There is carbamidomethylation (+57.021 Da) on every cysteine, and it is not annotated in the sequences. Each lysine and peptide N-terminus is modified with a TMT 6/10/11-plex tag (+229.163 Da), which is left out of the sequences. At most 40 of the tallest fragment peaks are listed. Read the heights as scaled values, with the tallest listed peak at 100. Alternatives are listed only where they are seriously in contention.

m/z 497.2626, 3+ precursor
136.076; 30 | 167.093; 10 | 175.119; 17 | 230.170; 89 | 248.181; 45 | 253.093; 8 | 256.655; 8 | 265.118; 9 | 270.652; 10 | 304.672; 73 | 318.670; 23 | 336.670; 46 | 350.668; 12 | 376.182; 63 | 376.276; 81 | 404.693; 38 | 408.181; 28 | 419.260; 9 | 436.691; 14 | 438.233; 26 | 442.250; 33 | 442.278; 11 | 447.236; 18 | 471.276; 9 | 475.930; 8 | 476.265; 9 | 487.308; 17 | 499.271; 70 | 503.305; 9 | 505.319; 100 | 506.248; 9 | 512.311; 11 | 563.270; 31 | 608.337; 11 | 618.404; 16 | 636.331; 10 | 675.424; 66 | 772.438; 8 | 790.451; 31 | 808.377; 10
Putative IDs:
1) M[Oxidation]EGHDGIEK | 0.99
Molecular formula: C57[13C]8H106N14[15N]2O21S | Monoisotopic mass: 1488.7648 Da | Mass error: +0.8 ppm | Share of listed intensity explained: 57% | Bond coverage: 7 of 8 | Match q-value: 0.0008 | Protein: E3 ubiquitin-protein ligase DTX3L (DTX3L, Q8TDB6) | Protein's organism: Homo sapiens | Neutral mass: 1488.766 Da | Order not shown by the fragments: M1-E2
Peaks accounted for: intact tag (230.170); b4^2 (350.668); y1 (376.276); b5^2 (408.181); b6^2 (436.691); b2-CH4SO (442.250); parent-CH4SO^3 (475.930); parent-CH4SO^3 isotope (476.265); y2-H2O (487.308); b3-CH4SO (499.271); y2 (505.319); b2 (506.248); b3 (563.270); y3 (618.404); b4-CH4SO (636.331); y4 (675.424); y5-H2O (772.438); y5 (790.451); b6-CH4SO (808.377)

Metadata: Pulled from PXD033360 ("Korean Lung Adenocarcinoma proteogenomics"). The origin of the sample is Homo sapiens. Experimental condition: material: lung tissue; clinical group: never-smoker lung adenocarcinoma without EGFR or ALK alteration; extract: tryptic peptides, high-pH reversed-phase fraction, global proteome; fraction: 23. The digest was prepared with trypsin. The instrument in this experiment was Q Exactive; ions were fragmented by HCD.